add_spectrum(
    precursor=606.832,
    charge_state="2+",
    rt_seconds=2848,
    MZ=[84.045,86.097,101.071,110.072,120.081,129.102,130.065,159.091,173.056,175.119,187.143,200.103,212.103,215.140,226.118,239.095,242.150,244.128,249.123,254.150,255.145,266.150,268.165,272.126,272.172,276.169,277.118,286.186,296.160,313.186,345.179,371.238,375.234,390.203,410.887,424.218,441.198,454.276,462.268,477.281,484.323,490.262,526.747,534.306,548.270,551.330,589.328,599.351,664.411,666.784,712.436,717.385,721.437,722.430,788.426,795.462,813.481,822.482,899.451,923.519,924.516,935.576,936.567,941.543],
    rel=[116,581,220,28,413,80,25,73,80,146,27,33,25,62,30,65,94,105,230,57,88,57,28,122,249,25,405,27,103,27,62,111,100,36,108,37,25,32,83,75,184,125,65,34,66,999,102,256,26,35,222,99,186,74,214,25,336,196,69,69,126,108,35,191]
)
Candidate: DGVQTLDIVPR
Confidence: firm
Other contenders: n/a
Molecular formula: C52H89N15O18
Calculated monoisotopic mass: 1211.6510 Da
Intensity explained: 40%
Bonds covered: 9 of 10
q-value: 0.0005
Measured neutral mass: 1211.649 Da
Order not shown by the fragments: D1-G2
Matched peaks: 84.045 -> imm. Q-NH3; 86.097 -> imm. L/I; 101.071 -> imm. Q; 173.056 -> b2; 175.119 -> y1; 244.128 -> a3; 255.145 -> y2-NH3; 272.126 -> b3; 272.172 -> y2; 371.238 -> y3; 462.268 -> y8-H2O++; 484.323 -> y4; 599.351 -> y5; 712.436 -> y6; 813.481 -> y7; 924.516 -> y8-NH3; 941.543 -> y8

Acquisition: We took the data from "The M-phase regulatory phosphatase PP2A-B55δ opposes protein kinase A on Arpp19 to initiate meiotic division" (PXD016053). The analysed material came from Xenopus laevis. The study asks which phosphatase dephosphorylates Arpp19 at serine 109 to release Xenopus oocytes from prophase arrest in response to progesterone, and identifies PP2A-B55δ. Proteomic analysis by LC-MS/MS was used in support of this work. Protease for the digest: trypsin. The instrument used was Q Exactive Plus.